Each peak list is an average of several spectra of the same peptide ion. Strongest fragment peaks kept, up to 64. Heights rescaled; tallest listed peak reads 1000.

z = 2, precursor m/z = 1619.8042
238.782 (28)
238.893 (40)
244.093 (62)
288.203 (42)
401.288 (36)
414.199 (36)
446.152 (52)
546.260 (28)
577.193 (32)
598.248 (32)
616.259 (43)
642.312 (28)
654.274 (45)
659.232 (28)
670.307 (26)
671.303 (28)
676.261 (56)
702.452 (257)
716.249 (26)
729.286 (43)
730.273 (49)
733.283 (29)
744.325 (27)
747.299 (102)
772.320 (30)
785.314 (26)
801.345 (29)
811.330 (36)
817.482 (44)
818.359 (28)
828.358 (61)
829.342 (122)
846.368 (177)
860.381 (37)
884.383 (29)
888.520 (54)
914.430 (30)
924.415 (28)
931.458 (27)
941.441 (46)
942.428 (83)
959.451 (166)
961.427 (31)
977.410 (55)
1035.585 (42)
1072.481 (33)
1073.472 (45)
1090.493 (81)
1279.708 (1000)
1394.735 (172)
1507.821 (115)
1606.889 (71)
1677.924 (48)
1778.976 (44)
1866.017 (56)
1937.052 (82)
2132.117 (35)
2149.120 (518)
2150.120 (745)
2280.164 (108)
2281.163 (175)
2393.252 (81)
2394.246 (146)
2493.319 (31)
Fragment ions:
m/z 288.203: y2
m/z 401.288: y3
m/z 702.452: y6
m/z 817.482: y7
m/z 888.520: y8
m/z 1035.585: y9
m/z 1279.708: y11
m/z 1394.735: y12
m/z 1507.821: y13
m/z 1606.889: y14
m/z 1677.924: y15
m/z 1778.976: y16
m/z 1866.017: y17
m/z 1937.052: y18
m/z 2149.120: y20
m/z 2280.164: y21
m/z 2393.252: y22
m/z 414.199: b4
m/z 616.259: b6
m/z 747.299: b7
m/z 846.368: b8
m/z 959.451: b9
m/z 1090.493: b10
m/z 598.248: b6-H2O
m/z 729.286: b7-H2O
m/z 730.273: b7-NH3
m/z 828.358: b8-H2O
m/z 829.342: b8-NH3
m/z 941.441: b9-H2O
m/z 942.428: b9-NH3
m/z 1072.481: b10-H2O
m/z 1073.472: b10-NH3
m/z 931.458: a9
m/z 244.093: internal-NE
m/z 446.152: internal-NESD
m/z 2150.120: y20 M+1
m/z 2281.163: y21 M+1
m/z 2394.246: y22 M+1
ID: GINESDMVLMPDASTAVIDPFFADSTLIIR
Est. probability: 0.99
Mods: none; Chemical formula: C143H228N34O47S2; Share of listed intensity explained: 86%

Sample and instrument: Material from Escherichia coli was analysed. MS/MS fragmentation: HCD.